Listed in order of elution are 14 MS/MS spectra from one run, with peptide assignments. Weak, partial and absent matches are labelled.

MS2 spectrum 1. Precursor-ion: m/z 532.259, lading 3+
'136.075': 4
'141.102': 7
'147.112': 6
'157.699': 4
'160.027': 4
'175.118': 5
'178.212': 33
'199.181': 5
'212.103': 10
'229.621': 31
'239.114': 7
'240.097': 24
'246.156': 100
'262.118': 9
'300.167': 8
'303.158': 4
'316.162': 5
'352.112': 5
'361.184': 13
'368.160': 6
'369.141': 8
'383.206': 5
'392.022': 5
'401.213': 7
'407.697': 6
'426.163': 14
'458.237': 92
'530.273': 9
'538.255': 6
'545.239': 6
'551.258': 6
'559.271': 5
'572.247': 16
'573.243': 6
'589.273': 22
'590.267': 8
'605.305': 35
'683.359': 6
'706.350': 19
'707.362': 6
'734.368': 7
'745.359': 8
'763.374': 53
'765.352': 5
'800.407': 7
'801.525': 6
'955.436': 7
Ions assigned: 246.156 y2, 458.237 y4, 763.374 y7, 605.305 y5, 229.621 y4^2, 240.097 b2-17, 706.350 y6, 572.247 b5-18, 426.163 b4-17, 361.184 y3, 745.359 y7-18, 369.141 b3-17, 590.267 b5, 300.167 int(K(+114.04)G), 401.213 int(K(+114.04)GT), 239.114 b2-18, 407.697 b6-18^2, 368.160 b3-18, 175.118 y1, 383.206 int(K(+114.04)GT-18), 303.158 y5^2
Plausible peptides:
1. QQEGFK(+114.04)GTFPDAR (0.99)
Calculated monoisotopic mass: 1593.7536 Da; Cleavages seen: 8 of 12; Taxon: Homo sapiens

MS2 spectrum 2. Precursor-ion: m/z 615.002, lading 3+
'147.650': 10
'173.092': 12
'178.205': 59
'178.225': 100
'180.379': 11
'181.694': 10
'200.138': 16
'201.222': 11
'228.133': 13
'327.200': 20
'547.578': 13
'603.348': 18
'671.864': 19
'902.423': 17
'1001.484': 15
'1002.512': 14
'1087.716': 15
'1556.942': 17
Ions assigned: 671.864 y11^2, 603.348 y5, 173.092 b2
Plausible peptides:
1. TANTLPSK(+114.04)EAITVQQK (0.60)

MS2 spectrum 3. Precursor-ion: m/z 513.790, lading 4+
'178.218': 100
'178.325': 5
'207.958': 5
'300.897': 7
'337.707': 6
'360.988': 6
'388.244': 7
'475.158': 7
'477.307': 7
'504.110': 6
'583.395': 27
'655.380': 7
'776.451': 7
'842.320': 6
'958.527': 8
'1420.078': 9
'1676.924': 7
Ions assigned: 583.395 y5, 655.380 y11^2, 776.451 y12^2, 477.307 y8^2
Plausible peptides:
1. MGIAQK(+114.04)ENINQKPVVLR (0.80)
2. MGIAQKENINQK(+114.04)PVVLR (0.05)
The doubt is over which residue is modified.
Taxon: Homo sapiens

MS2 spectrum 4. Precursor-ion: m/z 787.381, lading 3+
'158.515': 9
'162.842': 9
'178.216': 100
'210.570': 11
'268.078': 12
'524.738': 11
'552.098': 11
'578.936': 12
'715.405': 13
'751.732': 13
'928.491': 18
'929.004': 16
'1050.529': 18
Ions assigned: 928.491 y16^2, 1050.529 y18^2, 715.405 y12^2
Plausible peptides:
1. MEEDPDDVPHGHITSLAVK(+114.04)R (0.60)

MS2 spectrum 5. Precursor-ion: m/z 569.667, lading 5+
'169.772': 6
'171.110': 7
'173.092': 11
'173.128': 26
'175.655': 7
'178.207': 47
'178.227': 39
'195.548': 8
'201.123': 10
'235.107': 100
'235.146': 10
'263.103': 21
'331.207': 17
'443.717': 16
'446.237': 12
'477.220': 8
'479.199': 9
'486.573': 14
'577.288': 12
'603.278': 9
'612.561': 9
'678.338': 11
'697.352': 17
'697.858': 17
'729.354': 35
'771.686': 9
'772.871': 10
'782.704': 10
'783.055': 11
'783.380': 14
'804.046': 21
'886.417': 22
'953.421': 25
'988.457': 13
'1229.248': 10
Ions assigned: 235.107 a2, 729.354 y12^2, 173.128 int(SL-28), 263.103 b2, 804.046 y21^3, 331.207 y3, 697.858 y12-64^2 iso1, 697.352 y12-64^2, 486.573 y12^3, 988.457 y17^2, 446.237 y4, 173.092 int(AT), 201.123 int(SL), 772.871 y13^2, 479.199 int(M(+15.99)VTM)
Plausible peptides:
1. DFATPSLHTSDQSPGK(+114.04)HM(+15.99)VTMDGVR (0.90)
Calculated monoisotopic mass: 2843.2967 Da; Cleavages seen: 7 of 24; Taxon: Homo sapiens

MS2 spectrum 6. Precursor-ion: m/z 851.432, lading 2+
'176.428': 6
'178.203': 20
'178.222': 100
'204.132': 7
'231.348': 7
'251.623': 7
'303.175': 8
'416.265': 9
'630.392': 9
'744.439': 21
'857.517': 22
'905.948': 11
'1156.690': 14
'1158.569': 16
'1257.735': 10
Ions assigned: 857.517 y7, 744.439 y6, 1156.690 y9, 1257.735 y10, 630.392 y5, 416.265 y3, 303.175 y2
Plausible peptides:
1. (-17.03)-QM(+15.99)ADTGK(+114.04)LNTLLQR (0.99)
Calculated monoisotopic mass: 1700.8516 Da; Cleavages seen: 7 of 13; Taxon: Homo sapiens

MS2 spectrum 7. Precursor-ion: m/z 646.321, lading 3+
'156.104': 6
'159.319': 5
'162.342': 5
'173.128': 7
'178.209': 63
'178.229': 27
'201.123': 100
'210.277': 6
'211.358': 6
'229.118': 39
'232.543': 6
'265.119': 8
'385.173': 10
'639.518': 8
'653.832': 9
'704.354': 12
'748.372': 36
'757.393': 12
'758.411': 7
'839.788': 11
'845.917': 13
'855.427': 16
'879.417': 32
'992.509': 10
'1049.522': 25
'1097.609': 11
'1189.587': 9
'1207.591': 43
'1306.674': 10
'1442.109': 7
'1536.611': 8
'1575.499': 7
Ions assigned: 201.123 a2, 1207.591 y11, 229.118 b2, 748.372 y6, 879.417 y7, 1049.522 y9, 845.917 y16-18^2, 704.354 y13^2, 992.509 y8, 1306.674 y12, 1189.587 b12, 653.832 y12^2
Plausible peptides:
1. DIATETVGTGIMGK(+114.04)MGNK (0.65)
2. DIATETVGTGIMGKMGNK(+114.04) (0.25)
The doubt is over which residue is modified.
Taxon: Homo sapiens

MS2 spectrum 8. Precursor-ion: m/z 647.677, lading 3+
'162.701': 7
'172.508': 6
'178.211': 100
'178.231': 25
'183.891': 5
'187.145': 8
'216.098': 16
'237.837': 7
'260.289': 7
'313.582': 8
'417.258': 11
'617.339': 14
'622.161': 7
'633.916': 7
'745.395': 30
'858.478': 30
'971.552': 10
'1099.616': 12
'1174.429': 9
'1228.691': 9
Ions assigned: 858.478 y6, 745.395 y5, 617.339 y4, 1099.616 y8, 417.258 y2, 971.552 y7
Plausible peptides:
1. (+42.01)-ASQSQGIQQLLQAEK(+114.04)R (0.90)
Calculated monoisotopic mass: 1940.0076 Da; Cleavages seen: 6 of 15

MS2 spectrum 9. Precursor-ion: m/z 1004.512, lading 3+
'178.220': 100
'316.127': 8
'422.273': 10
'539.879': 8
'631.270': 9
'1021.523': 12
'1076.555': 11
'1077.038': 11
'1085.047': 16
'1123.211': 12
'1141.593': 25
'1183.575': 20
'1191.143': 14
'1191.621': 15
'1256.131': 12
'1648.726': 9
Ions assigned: 1141.593 y20^2, 1183.575 y11, 1085.047 y19^2, 631.270 b5
Plausible peptides:
1. VSEWEVIQESGTK(+114.04)LKPMYGPGYTGLK (0.30)
2. VSEWEVIQESGTKLK(+114.04)PMYGPGYTGLK (0.25)
The doubt is over which residue is modified.

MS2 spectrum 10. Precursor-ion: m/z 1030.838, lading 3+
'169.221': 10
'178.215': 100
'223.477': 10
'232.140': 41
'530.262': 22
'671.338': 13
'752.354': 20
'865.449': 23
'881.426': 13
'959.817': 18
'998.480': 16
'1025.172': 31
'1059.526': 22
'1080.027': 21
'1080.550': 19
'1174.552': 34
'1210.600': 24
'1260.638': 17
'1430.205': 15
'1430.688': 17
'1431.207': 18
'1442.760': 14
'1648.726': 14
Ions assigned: 232.140 y2, 1174.552 y10, 1025.172 p-17^3, 1210.600 y20^2, 865.449 y7, 1059.526 y9, 530.262 y9^2, 1080.027 y18^2, 752.354 y6, 1430.205 b23^2, 1442.760 b11, 671.338 b5, 881.426 y15^2
Plausible peptides:
1. VDDK(+114.04)VNFHFILFNNVDGHLYELDGR (0.90)
Calculated monoisotopic mass: 3089.4995 Da; Cleavages seen: 9 of 24; Taxon: Homo sapiens

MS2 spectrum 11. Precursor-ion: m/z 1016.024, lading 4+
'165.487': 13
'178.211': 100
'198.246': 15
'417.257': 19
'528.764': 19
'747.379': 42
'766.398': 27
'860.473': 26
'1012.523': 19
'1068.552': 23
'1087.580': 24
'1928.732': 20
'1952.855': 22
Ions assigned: 747.379 y5, 860.473 y6, 1087.580 y8, 417.257 y2, 528.764 b9^2
Plausible peptides:
1. NNWEKEIAAVISPELEHLDKTLPTMNNLISQDK(+114.04)R (0.60)

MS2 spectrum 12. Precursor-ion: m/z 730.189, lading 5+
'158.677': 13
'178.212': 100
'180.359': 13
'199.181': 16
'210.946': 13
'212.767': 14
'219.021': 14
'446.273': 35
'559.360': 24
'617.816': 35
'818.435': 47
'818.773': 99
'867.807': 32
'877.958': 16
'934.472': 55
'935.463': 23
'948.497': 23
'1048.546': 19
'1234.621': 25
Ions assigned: 818.773 y20^3 iso1, 934.472 b8, 818.435 y20^3, 446.273 y4, 559.360 y5, 948.497 y16-18^2, 1048.546 y18-18^2
Plausible peptides:
1. VPQFSFLDIFPK(+114.04)VTC(+57.02)RPPKEVIDMELSALR (0.30)
2. VPQFSFLDIFPKVTC(+57.02)RPPK(+114.04)EVIDMELSALR (0.30)
The doubt is over which residue is modified.

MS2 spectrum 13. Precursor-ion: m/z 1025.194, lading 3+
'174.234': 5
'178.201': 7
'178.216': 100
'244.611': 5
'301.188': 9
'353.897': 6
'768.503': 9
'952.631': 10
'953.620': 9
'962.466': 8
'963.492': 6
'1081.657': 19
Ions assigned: 1081.657 y10, 952.631 y9, 768.503 y7, 301.188 y3, 962.466 b7
Plausible peptides:
1. K(+114.04)LGLC(+57.02)EFPDNDQFSNLEALLIQIGPK (0.60)

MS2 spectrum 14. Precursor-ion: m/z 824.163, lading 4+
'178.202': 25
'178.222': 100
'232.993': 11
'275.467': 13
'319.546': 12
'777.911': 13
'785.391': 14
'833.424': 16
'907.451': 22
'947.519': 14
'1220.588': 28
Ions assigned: 1220.588 y10, 907.451 b14^2, 833.424 y7
Plausible peptides:
1. KAFITEDK(+114.04)TELYM(+15.99)LFINC(+57.02)LEDSILEK (0.30)
2. K(+114.04)AFITEDKTELYM(+15.99)LFINC(+57.02)LEDSILEK (0.25)
The doubt is over which residue is modified.

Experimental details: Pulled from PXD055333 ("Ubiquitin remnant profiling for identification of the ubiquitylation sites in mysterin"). The sample originates from Homo sapiens. The sample: strain: HEK293T; material: cells; genotype: mysterin RING finger and RZ finger mutant (H4014N/H4509A) overexpression; extract: K-ε-GG ubiquitin remnant peptide enrichment. Digestion of the proteins employed trypsin. Instrument: Orbitrap Fusion Lumos, HCD.